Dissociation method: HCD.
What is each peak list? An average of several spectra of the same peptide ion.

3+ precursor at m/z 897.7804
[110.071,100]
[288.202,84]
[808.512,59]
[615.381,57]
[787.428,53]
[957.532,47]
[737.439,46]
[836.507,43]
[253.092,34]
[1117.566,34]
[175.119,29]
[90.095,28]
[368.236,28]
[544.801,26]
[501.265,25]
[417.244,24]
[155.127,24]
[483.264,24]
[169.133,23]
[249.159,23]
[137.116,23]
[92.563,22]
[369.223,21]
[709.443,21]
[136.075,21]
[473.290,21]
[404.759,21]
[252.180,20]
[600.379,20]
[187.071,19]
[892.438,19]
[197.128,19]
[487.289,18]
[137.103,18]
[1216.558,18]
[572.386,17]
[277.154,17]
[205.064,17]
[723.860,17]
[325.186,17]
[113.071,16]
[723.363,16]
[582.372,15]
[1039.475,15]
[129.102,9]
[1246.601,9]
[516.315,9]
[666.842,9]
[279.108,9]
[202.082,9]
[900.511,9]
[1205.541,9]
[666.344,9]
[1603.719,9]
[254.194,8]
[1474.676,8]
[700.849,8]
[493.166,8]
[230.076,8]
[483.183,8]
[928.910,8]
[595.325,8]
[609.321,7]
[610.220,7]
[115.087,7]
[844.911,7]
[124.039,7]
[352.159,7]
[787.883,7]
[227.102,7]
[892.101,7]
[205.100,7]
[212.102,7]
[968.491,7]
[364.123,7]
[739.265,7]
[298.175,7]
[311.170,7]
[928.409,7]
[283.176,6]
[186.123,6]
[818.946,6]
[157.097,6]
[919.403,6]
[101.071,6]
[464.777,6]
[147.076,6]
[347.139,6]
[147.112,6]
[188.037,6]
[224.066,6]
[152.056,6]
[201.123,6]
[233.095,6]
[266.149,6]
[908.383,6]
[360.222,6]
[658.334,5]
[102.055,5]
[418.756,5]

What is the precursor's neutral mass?
By the relation M = (m/z − 1.00728) × 3, M is 2690.319 Da.

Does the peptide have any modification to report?
Yes, the following: carbamidomethylation on C14.

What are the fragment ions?
  102.055 immonium E
  110.071 immonium H
  175.119 y(1)
  253.092 internal HD
  288.202 y(2)
  352.159 internal VHD
  360.222 b(6)-H2O++
  369.223 b(6)++
  417.244 y(3)
  418.756 b(7)++
  516.315 y(4)
  544.801 b(9)++
  572.386 a(5)
  582.372 b(5)-H2O
  600.379 b(5)
  609.321 b(10)++
  615.381 y(5)
  666.344 b(11)++
  666.842 b(11)++ isotope
  709.443 a(6)
  723.363 b(12)++
  723.860 b(12)++ isotope
  737.439 b(6)
  787.428 y(7)
  787.883 b(13)++
  808.512 a(7)
  836.507 b(7)
  892.101 p-NH3+++
  892.438 p-NH3+++ isotope
  900.511 y(8)
  919.403 y(16)-H2O++
  928.409 y(16)++
  928.910 y(16)++ isotope
  957.532 y(9)
  1117.566 y(10)
  1246.601 y(11)
  1474.676 y(13)
  1603.719 y(14)

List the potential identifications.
{"RTTKLHVHDENNEC[Carbamidomethyl]GIGDVVEIR": "very strong"}

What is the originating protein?
Small ribosomal subunit protein uS17 (rpsQ, P0AG63), residues 40 to 62.

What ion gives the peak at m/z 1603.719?
m/z 1603.719 is labelled y(14), which refers to the last 14 residues (ENNECGIGDVVEIR), charge 1+.